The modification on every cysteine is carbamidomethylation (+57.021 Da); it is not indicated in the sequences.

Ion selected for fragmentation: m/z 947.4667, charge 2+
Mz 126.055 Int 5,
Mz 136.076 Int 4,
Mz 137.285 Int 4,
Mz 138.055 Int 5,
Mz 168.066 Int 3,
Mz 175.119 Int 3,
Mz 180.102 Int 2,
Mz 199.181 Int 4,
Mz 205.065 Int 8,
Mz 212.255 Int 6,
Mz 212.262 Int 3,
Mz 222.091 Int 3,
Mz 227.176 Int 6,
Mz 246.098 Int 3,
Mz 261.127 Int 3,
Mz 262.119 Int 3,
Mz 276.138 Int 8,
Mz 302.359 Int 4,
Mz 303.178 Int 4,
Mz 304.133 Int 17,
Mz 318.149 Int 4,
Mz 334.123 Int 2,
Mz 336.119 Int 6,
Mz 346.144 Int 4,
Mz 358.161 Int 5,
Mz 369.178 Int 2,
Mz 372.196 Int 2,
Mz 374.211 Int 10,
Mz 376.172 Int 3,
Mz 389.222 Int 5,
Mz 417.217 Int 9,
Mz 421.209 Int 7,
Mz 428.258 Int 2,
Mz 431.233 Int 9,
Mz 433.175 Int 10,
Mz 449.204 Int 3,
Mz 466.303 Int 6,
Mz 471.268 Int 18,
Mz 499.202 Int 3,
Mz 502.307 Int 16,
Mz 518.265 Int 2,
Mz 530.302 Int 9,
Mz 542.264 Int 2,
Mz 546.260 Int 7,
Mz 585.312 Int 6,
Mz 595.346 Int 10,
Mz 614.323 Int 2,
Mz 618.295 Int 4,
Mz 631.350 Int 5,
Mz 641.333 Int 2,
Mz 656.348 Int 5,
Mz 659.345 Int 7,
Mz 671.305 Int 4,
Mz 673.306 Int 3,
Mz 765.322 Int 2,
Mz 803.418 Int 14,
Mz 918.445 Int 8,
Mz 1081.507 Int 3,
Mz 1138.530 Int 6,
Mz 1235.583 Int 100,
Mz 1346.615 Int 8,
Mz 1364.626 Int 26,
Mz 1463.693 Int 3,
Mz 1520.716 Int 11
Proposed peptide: LLM[Oxidation]GVEPGYDFANPAGAR (99%)
Mods: oxidation on M3 | Error: +5.2 ppm | Explained intensity: 77% | Backbone bonds with an ion: 15 of 17 | Order not fixed by the main ion series: G16-A17
Fragment annotation:
Mz 126.055 Int 5 (unknown),
Mz 136.076 Int 4 (immonium Y),
Mz 137.285 Int 4 (unknown),
Mz 138.055 Int 5 (unknown),
Mz 168.066 Int 3 (unknown),
Mz 175.119 Int 3 (y1),
Mz 180.102 Int 2 (unknown),
Mz 199.181 Int 4 (a2),
Mz 205.065 Int 8 (int. M[Oxidation]G),
Mz 212.255 Int 6 (unknown),
Mz 212.262 Int 3 (unknown),
Mz 222.091 Int 3 (unknown),
Mz 227.176 Int 6 (b2),
Mz 246.098 Int 3 (unknown),
Mz 261.127 Int 3 (int. LM[Oxidation]),
Mz 262.119 Int 3 (unknown),
Mz 276.138 Int 8 (unknown),
Mz 302.359 Int 4 (unknown),
Mz 303.178 Int 4 (y3),
Mz 304.133 Int 17 (int. M[Oxidation]GV),
Mz 318.149 Int 4 (int. LM[Oxidation]G),
Mz 334.123 Int 2 (unknown),
Mz 336.119 Int 6 (int. GYD),
Mz 346.144 Int 4 (unknown),
Mz 358.161 Int 5 (unknown),
Mz 369.178 Int 2 (unknown),
Mz 372.196 Int 2 (unknown),
Mz 374.211 Int 10 (b3),
Mz 376.172 Int 3 (unknown),
Mz 389.222 Int 5 (unknown),
Mz 417.217 Int 9 (int. LM[Oxidation]GV),
Mz 421.209 Int 7 (unknown),
Mz 428.258 Int 2 (unknown),
Mz 431.233 Int 9 (b4),
Mz 433.175 Int 10 (int. M[Oxidation]GVE),
Mz 449.204 Int 3 (unknown),
Mz 466.303 Int 6 (b5-64),
Mz 471.268 Int 18 (y5),
Mz 499.202 Int 3 (unknown),
Mz 502.307 Int 16 (a5),
Mz 518.265 Int 2 (unknown),
Mz 530.302 Int 9 (b5),
Mz 542.264 Int 2 (unknown),
Mz 546.260 Int 7 (unknown),
Mz 585.312 Int 6 (y6),
Mz 595.346 Int 10 (b6-64),
Mz 614.323 Int 2 (unknown),
Mz 618.295 Int 4 (y12^2),
Mz 631.350 Int 5 (a6),
Mz 641.333 Int 2 (b6-18),
Mz 656.348 Int 5 (y7),
Mz 659.345 Int 7 (b6),
Mz 671.305 Int 4 (unknown),
Mz 673.306 Int 3 (unknown),
Mz 765.322 Int 2 (unknown),
Mz 803.418 Int 14 (y8),
Mz 918.445 Int 8 (y9),
Mz 1081.507 Int 3 (y10),
Mz 1138.530 Int 6 (y11),
Mz 1235.583 Int 100 (y12),
Mz 1346.615 Int 8 (y13-18),
Mz 1364.626 Int 26 (y13),
Mz 1463.693 Int 3 (y14),
Mz 1520.716 Int 11 (b14)

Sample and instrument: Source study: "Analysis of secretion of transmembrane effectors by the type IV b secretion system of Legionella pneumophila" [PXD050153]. The origin of the sample is Legionella pneumophila. The study asks how transmembrane-domain effectors of Legionella pneumophila are secreted by the type IVb (Dot/Icm) secretion system. Bacterial crude membranes were separated on a sucrose density gradient into 12 fractions, and fractions were analysed by in-gel digestion and LC-MS/MS to profile effector localisation. Some inner membrane samples were urea-extracted before analysis. Digestion of the proteins employed trypsin. Instrument: Q Exactive, HCD.